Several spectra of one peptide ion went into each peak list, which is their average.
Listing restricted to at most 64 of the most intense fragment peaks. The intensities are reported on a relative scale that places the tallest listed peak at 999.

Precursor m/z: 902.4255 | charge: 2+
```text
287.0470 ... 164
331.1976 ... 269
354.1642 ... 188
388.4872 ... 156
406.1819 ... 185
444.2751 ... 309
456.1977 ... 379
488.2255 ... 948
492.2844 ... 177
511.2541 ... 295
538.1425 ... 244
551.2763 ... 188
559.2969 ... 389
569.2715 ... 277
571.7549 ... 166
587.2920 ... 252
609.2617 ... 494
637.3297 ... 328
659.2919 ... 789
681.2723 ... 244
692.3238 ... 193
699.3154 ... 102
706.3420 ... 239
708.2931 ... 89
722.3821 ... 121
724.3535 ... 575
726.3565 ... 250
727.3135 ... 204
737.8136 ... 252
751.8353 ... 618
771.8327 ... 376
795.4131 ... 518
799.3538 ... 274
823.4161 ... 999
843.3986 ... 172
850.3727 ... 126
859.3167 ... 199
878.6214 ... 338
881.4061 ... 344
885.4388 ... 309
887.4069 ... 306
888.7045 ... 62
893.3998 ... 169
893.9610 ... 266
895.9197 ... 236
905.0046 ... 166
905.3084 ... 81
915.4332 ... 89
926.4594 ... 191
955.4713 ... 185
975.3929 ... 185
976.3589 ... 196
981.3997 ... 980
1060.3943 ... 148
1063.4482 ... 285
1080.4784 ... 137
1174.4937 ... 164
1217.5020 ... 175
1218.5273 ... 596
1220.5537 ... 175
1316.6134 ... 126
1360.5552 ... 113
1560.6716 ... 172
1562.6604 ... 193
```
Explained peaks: 331.20 [y3 +SPK], 444.28 [y4 +L], 559.30 [y5 +D], 850.37 [y7 +C[Carbamidomethyl]M], 981.40 [y8 +M], 1080.48 [y9 +V], 1217.50 [y10 +H], 609.26 [y10++], 1316.61 [y11 +V], 751.84 [y13++ +AD], 488.23 [b5], 587.29 [b6 +V], 724.35 [b7 +H], 823.42 [b8 +V], 1360.56 [b12], 1560.67 [b14 +LS], 1063.45 [y9-NH3], 799.35 [y14-H2O++], 843.40 [y15-NH3++], 569.27 [b6-H2O], 706.34 [b7-H2O], 771.83 [b14-H2O++], 893.40 [p-H2O++], 538.14 [internal MC[Carbamidomethyl]MD]
Ranking: {"TSIADVHVMC[Carbamidomethyl]MDLSPK": "almost certain"}
Chemical formula: C75H126N20O25S3; Matched intensity: 48%; Cleavages seen: 10 of 15

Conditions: The material is from Zea mays. Fragmentation used: CID.